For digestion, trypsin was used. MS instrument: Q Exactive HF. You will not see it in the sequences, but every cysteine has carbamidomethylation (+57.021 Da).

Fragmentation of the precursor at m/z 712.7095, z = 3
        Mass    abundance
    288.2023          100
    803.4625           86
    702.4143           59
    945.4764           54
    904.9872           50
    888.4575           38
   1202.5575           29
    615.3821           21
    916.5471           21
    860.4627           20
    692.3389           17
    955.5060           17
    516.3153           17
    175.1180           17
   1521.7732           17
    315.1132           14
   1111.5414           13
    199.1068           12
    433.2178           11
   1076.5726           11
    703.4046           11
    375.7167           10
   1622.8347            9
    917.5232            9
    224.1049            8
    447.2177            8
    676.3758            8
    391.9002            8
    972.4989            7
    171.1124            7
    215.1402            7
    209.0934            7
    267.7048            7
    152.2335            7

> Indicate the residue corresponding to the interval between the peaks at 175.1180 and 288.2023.
The gap comes to 113.0843. The residue that fits is leucine or isoleucine (L/I), residue mass 113.0841.

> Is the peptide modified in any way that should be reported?
Nope.

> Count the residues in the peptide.
The peptide has 19 residues.

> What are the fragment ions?
175.1180 → y_1
288.2023 → y_2
516.3153 → y_4
615.3821 → y_5
702.4143 → y_6
803.4625 → y_7
916.5471 → y_8
1076.5726 → y_9
904.9872 → y_16 2+
955.5060 → y_17 2+
209.0934 → b_2-H2O
692.3389 → b_6-H2O
888.4575 → b_8-H2O
945.4764 → b_9-H2O
1202.5575 → b_11-H2O
972.4989 → b_18-H2O 2+
199.1068 → a_2
215.1402 → internal IT
315.1132 → internal GPC

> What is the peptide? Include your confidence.
- EPTPERPVGPCITSVLDLR - 99%

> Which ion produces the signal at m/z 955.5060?
The annotation at m/z 955.5060 is y_17 2+, which stands for the last 17 residues (TPERPVGPCITSVLDLR), charge 2+.

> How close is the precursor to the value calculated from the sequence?
Calculated m/z 712.7088 implies an error of +1.0 ppm.

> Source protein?
Cholesterol oxidase (ASPBRDRAFT_204420, A0A1L9URA2), residues 446 to 464.